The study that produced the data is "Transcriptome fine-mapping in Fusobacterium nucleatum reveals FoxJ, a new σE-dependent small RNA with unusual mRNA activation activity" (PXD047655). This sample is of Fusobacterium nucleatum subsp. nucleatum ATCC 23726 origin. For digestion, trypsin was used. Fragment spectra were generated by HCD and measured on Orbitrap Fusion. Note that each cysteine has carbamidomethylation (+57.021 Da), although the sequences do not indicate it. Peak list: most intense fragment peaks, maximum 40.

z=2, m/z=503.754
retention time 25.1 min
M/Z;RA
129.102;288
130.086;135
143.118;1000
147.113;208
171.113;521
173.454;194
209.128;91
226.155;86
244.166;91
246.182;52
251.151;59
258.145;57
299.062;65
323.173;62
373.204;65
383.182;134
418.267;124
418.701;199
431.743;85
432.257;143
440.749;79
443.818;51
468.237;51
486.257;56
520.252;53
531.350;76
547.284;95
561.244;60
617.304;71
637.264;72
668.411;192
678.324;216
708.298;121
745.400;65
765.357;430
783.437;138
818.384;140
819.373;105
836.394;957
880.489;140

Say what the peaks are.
{"y1 +K": 147.113, "y3 +RE": 432.257, "y4 +D": 547.284, "y5 +M": 678.324, "y6 +S": 765.357, "y6^2": 383.182, "y7 +A": 836.394, "y7^2": 418.701, "y8^2 +V": 468.237, "b2 +AV": 171.113, "y1-H2O": 129.102, "y1-NH3": 130.086, "y2-H2O": 258.145, "y7-H2O": 818.384, "y7-NH3": 819.373, "a2": 143.118}

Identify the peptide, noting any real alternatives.
AVASMDREK (99%)

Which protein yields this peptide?
Nickel transporter (HMPREF0397_1681, D5REP6), residues 243 to 251.